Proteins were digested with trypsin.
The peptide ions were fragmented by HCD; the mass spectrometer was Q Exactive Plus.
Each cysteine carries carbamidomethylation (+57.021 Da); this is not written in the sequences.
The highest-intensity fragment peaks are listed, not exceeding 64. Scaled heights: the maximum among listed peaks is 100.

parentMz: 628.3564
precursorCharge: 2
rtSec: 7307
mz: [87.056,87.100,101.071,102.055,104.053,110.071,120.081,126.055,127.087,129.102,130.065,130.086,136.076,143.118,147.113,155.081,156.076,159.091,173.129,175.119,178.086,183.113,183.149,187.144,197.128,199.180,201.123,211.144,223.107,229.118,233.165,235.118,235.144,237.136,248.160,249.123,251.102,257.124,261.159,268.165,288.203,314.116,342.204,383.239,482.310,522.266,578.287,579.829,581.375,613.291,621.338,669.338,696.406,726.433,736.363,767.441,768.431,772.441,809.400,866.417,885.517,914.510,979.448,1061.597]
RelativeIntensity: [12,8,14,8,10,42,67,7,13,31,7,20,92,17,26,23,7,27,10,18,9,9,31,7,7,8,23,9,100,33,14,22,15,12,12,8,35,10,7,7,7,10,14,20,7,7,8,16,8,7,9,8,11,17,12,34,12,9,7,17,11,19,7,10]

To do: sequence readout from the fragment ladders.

From precursor m/z 628.3564 and charge 2+, the neutral mass comes to 1254.698 Da.

y ladder, read from the C-terminal end, beginning with water plus a proton (19.018):
y1 147.113: +128.095 = K
y3 383.239: +236.126 = a gap, perhaps H + V
y4 482.310: +99.071 = V
y5 581.375: +99.065 = V
y6 696.406: +115.031 = a gap consistent with D
y7 767.441: +71.035 = A
y8 914.510: +147.069 = F
From: last y ion; to: whole peptide (MH+); difference: 341.20 = a stretch that the mass alone does not identify

Stepping through the b ions from the N-terminus, beginning from a proton (1.007):
b2 229.118: +228.111 = a gap, perhaps D + L/I, or E + V, or M + P
b3 342.204: +113.086 = L/I

So far the sequence reads (228.111 Da)LFA(115.031 Da)VV(236.126 Da)K, with masses in place of the unread parts. Leu and Ile weigh the same, so both are written L.

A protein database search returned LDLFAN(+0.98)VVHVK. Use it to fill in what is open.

LD weighs 228.111, for the gap of 228.111.
N(+0.98) weighs 115.027, for the gap of 115.031.
HV weighs 236.127, for the gap of 236.126.
Its calculated mass is 1254.697 Da, and the precursor gives 1254.698.

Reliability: 0.99
Peak annotations: Imm-H (110.071); Imm-F (120.081); y1-H2O (129.102); y1-NH3 (130.086); y1 (147.113); a2 (201.123); b2 (229.118); b3 (342.204); y3 (383.239); y4 (482.310); y5 (581.375); y6 (696.406); y7 (767.441); y8 (914.510)